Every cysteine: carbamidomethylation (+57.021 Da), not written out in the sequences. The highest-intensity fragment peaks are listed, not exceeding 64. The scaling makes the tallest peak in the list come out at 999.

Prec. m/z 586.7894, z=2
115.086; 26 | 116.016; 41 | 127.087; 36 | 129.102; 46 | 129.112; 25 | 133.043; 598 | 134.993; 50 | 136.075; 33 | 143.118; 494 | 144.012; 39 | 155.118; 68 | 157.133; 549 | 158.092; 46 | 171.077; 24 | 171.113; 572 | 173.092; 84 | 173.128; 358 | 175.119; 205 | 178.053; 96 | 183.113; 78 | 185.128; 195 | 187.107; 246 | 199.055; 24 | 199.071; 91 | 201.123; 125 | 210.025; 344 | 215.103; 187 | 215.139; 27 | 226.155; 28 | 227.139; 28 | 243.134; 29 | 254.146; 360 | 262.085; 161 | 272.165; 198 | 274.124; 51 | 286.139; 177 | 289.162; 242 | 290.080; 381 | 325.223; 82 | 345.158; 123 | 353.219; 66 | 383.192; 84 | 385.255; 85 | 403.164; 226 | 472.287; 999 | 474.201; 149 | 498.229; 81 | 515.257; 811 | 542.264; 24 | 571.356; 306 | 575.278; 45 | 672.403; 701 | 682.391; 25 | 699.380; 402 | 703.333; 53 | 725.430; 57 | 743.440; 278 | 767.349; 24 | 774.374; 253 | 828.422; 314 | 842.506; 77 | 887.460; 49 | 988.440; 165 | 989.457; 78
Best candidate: ALCELAPENR, very strong, 99%
Modifications: only the fixed ones
Formula: C48H81N15O17S
Calculated monoisotopic mass: 1171.5656 Da
Explained intensity: 33%
Backbone bonds with an ion: 6 of 9
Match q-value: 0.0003
Observed mass: 1171.564 Da
Residues whose order the peaks leave open: A1-L2, L5-A6, P7-E8
Fragment assignments: imm. R 129.11 | imm. C(cam) 133.04 | a2 157.13 | y1-NH3 158.09 | y1 175.12 | b2 185.13 | y2 289.16 | b3 345.16 | internal-LCE 403.16 | b4 474.20 | y4-NH3 498.23 | y4 515.26 | y9-H2O^2 542.26 | y6 699.38 | y7 828.42

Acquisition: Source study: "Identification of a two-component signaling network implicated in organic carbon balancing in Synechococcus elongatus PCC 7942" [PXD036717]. Source organism: Synechococcus elongatus PCC 7942 = FACHB-805. The protease here was trypsin. Data were collected on Q Exactive. Peaks come from MaxQuant's processed lists, in which most multiply charged fragments are given as 1+.